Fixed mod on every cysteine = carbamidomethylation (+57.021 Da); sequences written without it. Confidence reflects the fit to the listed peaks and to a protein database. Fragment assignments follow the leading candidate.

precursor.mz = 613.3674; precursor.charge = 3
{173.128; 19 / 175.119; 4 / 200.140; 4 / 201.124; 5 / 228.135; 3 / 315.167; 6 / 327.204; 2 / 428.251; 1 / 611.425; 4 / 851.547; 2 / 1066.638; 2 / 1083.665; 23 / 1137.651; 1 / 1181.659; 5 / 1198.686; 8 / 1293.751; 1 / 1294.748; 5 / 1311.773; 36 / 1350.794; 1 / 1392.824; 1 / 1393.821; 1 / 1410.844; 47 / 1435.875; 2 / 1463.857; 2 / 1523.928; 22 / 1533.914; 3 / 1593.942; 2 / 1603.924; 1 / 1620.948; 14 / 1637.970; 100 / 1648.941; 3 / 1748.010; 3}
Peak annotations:
y1 +R: 175.119
y5: 611.425
y9: 1083.665
y10 +D: 1198.686
y11 +L: 1311.773
y12 +V: 1410.844
y13 +L: 1523.928
y14 +N: 1637.970
b2 +TV: 201.124
b3 +N: 315.167
b4 +L: 428.251
y7-17: 851.547
y9-17: 1066.638
y10-17: 1181.659
y11-17: 1294.748
y12-18: 1392.824
y12-17: 1393.821
y14-17: 1620.948
a2: 173.128
internal NL-28: 200.140
internal NL: 228.135
internal VNL: 327.204
Best hit: TVNLVLDNTTRPLILR
Conf.: 99%
Modified residues: none | Precursor error: +1.0 ppm | Cleavages seen: 8 of 15 | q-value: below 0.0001 | Protein match: Mitochondrial fission process protein 1 (g.19534, A0A1B6EPE1) | Position in protein: 127-142 | Neutral mass: 1837.080 Da

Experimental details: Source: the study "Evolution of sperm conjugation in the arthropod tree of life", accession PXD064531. Conditions of this sample: organism: Cuerna striata; material: spermatostyles (pooled from several males); extract: SDS-PAGE gel slice, in-gel tryptic digest; fraction: gel slice 4. The protease here was trypsin. MS instrument: Orbitrap Fusion Lumos.